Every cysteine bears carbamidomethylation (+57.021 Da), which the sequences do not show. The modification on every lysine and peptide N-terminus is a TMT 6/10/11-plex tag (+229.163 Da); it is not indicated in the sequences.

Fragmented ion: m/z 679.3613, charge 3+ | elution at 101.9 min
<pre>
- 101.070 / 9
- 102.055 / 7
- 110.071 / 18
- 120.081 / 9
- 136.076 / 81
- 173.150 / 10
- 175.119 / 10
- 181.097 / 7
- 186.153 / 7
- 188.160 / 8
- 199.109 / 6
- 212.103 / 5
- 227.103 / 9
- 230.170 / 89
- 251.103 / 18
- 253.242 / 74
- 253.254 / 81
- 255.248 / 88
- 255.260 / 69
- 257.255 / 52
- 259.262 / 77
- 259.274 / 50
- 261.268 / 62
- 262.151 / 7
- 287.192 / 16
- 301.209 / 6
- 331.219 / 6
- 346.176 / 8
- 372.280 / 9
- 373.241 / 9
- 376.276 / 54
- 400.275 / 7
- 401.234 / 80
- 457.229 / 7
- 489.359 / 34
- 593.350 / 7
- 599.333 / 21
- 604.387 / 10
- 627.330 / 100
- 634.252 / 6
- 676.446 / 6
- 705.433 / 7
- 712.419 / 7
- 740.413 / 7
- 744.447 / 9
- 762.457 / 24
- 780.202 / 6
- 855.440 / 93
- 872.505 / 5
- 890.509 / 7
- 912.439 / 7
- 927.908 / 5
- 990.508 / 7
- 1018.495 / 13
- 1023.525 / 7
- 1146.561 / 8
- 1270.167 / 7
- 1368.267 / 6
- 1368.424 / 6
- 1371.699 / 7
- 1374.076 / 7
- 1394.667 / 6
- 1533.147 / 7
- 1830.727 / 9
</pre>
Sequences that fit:
* GNPEIDYQQGTDLK (confidence 99%)
Elemental formula: C83[13C]8H144N20[15N]2O30 | Monoisotopic mass: 2035.0628 Da | Mass error: -0.3 ppm | Intensity explained: 46% | Source protein: Fibronectin type-III domain-containing protein (MGAL_10B086649, A0A8B6EYU0) | Residues: 802-815 | Organism: Mytilus galloprovincialis
Peaks accounted for: 376.276 = y1; 489.359 = y2; 604.387 = y3; 705.433 = y4; 762.457 = y5; 890.509 = y6; 287.192 = b1; 401.234 = b2; 627.330 = b4; 740.413 = b5; 855.440 = b6; 1018.495 = b7; 1146.561 = b8; 744.447 = y5-H2O; 872.505 = y6-H2O; 373.241 = a2; 599.333 = a4; 712.419 = a5; 990.508 = a7; 101.070 = imm Q; 102.055 = imm E; 136.076 = imm Y; 230.170 = intact tag

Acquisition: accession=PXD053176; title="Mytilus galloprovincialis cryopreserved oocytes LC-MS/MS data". Source organism: Mytilus galloprovincialis. Recorded for this sample: material: oocytes; multiplexed conditions: seawater control, DMSO 1.5 M, ethylene glycol 1.5 M, each cryoprotectant with flash freezing or monitored slow freezing; fraction: 3. Protease used: trypsin. Data were collected on LTQ Orbitrap Elite.